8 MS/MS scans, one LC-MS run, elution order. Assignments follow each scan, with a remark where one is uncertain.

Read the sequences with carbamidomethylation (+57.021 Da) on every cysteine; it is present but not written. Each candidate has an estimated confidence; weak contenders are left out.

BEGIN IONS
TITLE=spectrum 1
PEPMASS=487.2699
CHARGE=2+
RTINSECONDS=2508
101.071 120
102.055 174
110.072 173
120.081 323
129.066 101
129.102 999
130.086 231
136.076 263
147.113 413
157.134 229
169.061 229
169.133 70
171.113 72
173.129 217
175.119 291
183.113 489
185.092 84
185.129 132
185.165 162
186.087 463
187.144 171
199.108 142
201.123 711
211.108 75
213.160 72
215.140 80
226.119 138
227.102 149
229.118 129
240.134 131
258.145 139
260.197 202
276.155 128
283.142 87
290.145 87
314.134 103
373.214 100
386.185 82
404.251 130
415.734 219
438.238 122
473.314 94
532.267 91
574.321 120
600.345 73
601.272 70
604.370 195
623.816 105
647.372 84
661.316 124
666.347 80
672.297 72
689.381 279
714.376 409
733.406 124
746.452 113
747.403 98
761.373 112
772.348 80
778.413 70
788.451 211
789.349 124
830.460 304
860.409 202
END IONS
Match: GQVSEGGVLK (90%)
Chemical formula: C41H72N12O15
Bond coverage: 4 of 9
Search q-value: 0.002
Protein: Sorting nexin-27 (DPMN_110973, A0A9D4KD14)
Measured neutral mass: 972.525 Da
Ion assignments: 101.071 [imm Q]; 102.055 [imm E]; 129.102 [y1-H2O]; 130.086 [y1-NH3]; 147.113 [y1]; 169.061 [b2-NH3]; 186.087 [b2]; 260.197 [y2]; 689.381 [y7]; 788.451 [y8]

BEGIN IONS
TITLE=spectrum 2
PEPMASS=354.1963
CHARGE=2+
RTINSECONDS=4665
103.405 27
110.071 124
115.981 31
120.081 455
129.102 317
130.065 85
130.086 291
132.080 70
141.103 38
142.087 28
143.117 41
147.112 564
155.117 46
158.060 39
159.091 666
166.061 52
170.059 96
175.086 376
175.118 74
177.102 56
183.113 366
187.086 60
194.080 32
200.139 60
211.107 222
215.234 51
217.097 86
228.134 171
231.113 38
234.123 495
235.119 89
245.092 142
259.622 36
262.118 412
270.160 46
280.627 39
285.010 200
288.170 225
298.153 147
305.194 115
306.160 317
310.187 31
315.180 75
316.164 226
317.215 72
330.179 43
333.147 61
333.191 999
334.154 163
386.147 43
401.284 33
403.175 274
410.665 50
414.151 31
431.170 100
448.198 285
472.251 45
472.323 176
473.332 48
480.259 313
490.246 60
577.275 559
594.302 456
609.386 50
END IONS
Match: no confident match
Measured neutral mass: 706.378 Da

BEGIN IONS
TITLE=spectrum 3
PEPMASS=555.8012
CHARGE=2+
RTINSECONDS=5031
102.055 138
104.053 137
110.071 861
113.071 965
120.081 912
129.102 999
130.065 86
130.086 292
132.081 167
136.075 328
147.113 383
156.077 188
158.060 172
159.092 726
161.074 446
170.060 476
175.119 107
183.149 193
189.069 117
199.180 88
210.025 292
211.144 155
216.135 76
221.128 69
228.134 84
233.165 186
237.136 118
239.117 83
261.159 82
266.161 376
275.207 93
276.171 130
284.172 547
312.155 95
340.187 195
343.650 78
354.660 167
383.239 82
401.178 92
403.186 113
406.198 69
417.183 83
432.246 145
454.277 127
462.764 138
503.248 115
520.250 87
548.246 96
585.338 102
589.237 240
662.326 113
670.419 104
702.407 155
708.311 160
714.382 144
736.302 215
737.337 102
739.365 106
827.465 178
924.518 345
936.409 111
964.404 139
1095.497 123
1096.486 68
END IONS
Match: WPLEYFKK (95%)
Chemical formula: C57H79N11O12
Bond coverage: 6 of 7
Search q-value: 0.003
Measured neutral mass: 1109.588 Da
Ion assignments: 102.055 [imm E]; 120.081 [imm F]; 129.102 [y1-H2O]; 130.086 [y1-NH3]; 136.075 [imm Y]; 147.113 [y1]; 159.092 [imm W]; 275.207 [y2]; 340.187 [int. PLE]; 406.198 [int. LEY]; 462.764 [y7++]; 503.248 [int. PLEY]; 585.338 [y4]; 714.382 [y5]; 827.465 [y6]; 924.518 [y7]
Apparently also in the isolation window: GMEDRFPMFTAVHK [z=3] - 189.069 [b2]; 284.172 [y2]; 383.239 [y3]; 454.277 [y4]; 589.237 [b5]; 736.302 [b6]; 964.404 [b8]

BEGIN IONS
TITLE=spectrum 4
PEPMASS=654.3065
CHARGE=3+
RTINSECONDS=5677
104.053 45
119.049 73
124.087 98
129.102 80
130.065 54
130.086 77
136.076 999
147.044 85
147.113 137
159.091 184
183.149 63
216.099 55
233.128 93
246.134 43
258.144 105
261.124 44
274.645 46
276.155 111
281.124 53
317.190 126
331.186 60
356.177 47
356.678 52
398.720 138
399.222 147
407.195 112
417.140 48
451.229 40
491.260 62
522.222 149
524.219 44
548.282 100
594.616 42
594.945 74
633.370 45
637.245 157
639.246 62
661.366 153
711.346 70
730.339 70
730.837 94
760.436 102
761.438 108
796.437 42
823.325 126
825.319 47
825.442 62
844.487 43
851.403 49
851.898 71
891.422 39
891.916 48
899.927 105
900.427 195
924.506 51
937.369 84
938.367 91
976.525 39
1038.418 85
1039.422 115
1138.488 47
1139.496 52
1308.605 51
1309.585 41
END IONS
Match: unassigned
Measured neutral mass: 1959.898 Da

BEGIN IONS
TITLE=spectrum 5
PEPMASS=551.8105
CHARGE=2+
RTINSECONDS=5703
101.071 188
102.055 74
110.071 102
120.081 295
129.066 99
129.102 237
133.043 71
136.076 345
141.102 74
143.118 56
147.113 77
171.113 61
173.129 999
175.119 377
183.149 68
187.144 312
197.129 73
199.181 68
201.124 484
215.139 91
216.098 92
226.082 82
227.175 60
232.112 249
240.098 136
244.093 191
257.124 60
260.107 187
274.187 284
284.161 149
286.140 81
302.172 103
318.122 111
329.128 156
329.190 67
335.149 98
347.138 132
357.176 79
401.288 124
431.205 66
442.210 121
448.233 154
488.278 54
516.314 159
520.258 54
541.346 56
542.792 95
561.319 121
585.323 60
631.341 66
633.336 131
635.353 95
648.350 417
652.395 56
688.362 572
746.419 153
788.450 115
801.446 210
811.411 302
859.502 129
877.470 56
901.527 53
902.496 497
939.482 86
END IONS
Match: unidentified
Measured neutral mass: 1101.606 Da
Several fragments fit a peptide of similar m/z: CVSLQQQYSLLCR [z=3] - 175.119 [y1]; 260.107 [b2]; 335.149 [y2]; 347.138 [b3]; 448.233 [y3]; 561.319 [y4]; 648.350 [y5]; 811.411 [y6]

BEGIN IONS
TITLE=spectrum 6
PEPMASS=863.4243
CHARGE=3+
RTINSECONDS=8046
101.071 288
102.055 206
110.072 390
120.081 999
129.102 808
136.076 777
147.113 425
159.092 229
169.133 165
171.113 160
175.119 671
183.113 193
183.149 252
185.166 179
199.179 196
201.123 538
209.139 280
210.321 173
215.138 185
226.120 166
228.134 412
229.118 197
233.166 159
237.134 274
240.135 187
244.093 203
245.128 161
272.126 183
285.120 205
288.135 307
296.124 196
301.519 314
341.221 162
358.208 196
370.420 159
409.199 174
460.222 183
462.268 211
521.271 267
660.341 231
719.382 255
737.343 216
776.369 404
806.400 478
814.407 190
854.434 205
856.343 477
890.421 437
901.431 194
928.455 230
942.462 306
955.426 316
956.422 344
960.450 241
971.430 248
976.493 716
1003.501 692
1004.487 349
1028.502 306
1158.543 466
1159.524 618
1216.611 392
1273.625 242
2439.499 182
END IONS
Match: not identified
Measured neutral mass: 2587.251 Da

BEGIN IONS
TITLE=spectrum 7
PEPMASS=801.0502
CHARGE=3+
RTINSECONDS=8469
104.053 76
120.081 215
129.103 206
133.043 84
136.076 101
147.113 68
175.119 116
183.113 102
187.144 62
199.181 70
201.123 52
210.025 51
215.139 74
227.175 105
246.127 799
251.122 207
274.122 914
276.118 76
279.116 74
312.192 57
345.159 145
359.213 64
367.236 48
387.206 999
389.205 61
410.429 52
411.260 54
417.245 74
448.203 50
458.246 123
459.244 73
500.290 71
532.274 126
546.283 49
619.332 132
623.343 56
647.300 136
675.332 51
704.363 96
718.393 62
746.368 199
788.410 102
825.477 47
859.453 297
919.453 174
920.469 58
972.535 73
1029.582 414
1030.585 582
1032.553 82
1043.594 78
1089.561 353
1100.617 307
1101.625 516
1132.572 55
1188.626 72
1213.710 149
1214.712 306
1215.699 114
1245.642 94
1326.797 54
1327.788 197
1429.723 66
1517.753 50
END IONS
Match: unknown
Measured neutral mass: 2400.129 Da

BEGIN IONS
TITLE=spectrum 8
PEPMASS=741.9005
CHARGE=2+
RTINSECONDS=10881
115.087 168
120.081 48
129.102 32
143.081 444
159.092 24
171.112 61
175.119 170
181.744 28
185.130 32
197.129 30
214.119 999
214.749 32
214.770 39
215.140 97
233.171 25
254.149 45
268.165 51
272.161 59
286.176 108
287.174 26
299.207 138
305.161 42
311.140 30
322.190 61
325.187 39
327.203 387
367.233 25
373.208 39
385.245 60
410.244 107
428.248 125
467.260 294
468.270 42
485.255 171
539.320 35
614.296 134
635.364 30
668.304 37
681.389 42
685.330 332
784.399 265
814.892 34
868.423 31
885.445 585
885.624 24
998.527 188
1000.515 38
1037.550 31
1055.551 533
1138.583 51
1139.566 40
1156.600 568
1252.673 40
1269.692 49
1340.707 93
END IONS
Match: not identified
Measured neutral mass: 1481.786 Da

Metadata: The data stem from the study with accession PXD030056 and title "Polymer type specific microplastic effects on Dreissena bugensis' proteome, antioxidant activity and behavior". The analysed material came from Dreissena rostriformis bugensis. The sample: material: digestive gland. Protease used: trypsin. Spectra were acquired on Q Exactive HF-X.